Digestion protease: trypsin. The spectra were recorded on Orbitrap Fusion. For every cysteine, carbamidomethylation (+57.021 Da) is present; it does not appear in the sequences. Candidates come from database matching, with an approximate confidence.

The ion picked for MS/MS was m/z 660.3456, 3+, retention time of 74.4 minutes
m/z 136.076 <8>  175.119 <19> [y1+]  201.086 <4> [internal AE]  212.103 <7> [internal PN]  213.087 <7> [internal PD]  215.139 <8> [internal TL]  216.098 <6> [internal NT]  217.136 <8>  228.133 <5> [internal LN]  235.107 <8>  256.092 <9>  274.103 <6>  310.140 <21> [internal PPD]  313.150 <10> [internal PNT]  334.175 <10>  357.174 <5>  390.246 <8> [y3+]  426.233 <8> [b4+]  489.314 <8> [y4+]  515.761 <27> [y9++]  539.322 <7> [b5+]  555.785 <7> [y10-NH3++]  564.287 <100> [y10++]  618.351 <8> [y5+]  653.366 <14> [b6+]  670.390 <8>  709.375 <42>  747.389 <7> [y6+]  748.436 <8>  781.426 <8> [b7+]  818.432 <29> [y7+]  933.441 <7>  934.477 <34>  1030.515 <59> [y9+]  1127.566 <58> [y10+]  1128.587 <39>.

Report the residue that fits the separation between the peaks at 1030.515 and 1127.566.
The gap amounts to 97.051; the matching residue is proline (P) at residue mass 97.053.

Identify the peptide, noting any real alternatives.
  LPNTLNQAPPDAEEVSKR, 99%

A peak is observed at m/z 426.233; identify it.
The peak at m/z 426.233 belongs to b4+, i.e. the first 4 residues (LPNT), charge 1+.